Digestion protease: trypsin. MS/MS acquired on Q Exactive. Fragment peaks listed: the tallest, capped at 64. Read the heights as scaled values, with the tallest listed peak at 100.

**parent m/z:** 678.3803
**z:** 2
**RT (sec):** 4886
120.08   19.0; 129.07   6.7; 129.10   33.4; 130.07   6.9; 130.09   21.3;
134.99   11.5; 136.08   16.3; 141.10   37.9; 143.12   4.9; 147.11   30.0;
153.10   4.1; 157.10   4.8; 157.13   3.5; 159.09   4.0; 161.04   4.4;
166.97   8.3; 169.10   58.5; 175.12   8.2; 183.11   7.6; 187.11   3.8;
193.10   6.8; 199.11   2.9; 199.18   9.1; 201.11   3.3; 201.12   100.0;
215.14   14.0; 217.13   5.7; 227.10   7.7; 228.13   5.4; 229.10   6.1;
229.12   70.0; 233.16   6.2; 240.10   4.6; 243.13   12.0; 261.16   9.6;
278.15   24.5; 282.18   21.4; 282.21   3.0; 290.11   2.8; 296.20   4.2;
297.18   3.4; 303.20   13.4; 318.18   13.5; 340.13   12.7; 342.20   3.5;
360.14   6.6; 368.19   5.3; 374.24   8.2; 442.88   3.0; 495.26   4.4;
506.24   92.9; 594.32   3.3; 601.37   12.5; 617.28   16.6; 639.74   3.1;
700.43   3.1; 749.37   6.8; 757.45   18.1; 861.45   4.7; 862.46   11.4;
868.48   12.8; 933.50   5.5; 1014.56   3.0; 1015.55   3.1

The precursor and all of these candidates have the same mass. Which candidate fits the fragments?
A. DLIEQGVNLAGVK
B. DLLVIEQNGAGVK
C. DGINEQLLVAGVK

A.

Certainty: 0.99
Annotated peaks:
129.10	y1-H2O
130.09	y1-NH3
147.11	y1
201.12	a2
228.13	internal AGV
229.12	b2
303.20	y3
342.20	b3
374.24	y4
601.37	y6
700.43	y7
757.45	y8
868.48	y9-NH3
1014.56	y10